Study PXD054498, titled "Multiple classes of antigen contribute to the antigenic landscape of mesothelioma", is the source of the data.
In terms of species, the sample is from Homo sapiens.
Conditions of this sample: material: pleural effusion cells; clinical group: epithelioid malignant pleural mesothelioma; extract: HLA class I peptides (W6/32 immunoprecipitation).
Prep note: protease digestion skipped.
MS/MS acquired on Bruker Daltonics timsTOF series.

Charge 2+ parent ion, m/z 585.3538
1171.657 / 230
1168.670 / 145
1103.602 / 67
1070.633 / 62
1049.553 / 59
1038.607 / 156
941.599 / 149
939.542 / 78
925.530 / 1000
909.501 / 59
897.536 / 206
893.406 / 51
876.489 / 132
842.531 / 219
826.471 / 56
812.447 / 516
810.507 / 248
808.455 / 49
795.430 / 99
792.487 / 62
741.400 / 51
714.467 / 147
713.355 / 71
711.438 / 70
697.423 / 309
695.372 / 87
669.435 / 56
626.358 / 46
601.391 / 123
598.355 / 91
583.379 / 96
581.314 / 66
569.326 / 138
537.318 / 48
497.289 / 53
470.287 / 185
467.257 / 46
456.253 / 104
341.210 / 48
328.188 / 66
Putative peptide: VEVQLKDLIL (0.99)
PTMs: none | Elemental formula: C54H96N12O16 | Monoisotopic mass: 1168.7067 Da | Precursor error: -11.7 ppm | Intensity explained: 60% | Bond coverage: 9 of 9 | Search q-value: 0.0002 | Taxon: Homo sapiens | Neutral mass: 1168.693 Da | Stretches of unproven order: none
Explained peaks:
  601.391 y5
  714.467 y6
  842.531 y7
  941.599 y8
  1070.633 y9
  328.188 b3
  569.326 b5
  697.423 b6
  812.447 b7
  925.530 b8
  1038.607 b9
  583.379 y5-H2O
  795.430 b7-NH3
  669.435 a6
  897.536 a8